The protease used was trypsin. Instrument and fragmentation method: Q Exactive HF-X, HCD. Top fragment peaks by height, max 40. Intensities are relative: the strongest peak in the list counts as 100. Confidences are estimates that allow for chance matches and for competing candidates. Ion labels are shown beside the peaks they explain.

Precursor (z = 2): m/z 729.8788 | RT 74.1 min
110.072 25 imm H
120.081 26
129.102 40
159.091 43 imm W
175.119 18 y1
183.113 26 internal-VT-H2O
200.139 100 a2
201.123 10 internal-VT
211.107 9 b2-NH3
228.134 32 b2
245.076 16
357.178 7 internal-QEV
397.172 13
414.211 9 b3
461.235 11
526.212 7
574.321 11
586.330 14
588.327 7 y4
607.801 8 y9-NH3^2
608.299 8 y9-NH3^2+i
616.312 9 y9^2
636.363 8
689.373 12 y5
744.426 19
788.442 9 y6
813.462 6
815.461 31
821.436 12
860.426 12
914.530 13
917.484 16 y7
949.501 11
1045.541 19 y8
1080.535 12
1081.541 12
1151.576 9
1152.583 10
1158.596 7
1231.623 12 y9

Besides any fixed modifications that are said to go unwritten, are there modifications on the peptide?
No reportable modification.

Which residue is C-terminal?
R (arginine).

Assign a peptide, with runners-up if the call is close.
NLWQEVTHYLR (99%)

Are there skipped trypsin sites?
It has none.